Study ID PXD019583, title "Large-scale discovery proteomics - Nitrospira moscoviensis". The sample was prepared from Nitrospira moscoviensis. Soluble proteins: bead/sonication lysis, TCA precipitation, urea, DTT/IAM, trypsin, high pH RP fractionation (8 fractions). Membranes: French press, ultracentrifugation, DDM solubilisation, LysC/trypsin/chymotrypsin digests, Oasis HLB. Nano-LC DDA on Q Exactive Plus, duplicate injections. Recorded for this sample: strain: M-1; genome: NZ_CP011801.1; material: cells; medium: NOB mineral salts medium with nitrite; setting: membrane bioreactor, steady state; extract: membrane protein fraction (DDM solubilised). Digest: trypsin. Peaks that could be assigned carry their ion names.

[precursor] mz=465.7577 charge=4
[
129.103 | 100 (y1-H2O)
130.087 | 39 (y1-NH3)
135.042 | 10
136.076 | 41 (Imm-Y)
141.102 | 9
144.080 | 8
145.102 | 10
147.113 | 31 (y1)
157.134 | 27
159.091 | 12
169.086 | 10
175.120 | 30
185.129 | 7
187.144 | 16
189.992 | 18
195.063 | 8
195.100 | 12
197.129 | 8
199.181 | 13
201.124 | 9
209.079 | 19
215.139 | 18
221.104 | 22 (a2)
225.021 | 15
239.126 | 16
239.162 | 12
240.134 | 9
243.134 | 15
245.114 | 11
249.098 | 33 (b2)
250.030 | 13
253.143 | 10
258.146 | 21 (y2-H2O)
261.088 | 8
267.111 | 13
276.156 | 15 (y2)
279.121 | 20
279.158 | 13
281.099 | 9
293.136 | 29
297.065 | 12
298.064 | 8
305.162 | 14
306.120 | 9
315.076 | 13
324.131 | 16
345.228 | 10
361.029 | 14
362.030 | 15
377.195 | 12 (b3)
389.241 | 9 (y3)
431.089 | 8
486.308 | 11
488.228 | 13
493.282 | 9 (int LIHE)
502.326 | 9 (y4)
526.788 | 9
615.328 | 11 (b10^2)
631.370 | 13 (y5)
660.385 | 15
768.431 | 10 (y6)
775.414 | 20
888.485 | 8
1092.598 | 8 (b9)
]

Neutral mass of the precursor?
A neutral mass of 1859.002 Da follows from (m/z − 1.00728) × 4.

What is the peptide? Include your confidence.
(-17.03)-QHKPYQTLIHELLEK
Est. probability: 0.99
Also possible: none

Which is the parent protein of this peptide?
Uncharacterized protein (NITMOv2_0933, A0A0K2G9U7), residues 77 to 91.

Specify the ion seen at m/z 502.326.
The ion at m/z 502.326 is y4, corresponding to the last 4 residues (LLEK), charge 1+.

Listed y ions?
y1, y2, y3, y4, y5 and y6.

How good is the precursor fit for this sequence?
Error in ppm: +4.1 (calculated m/z 465.7558).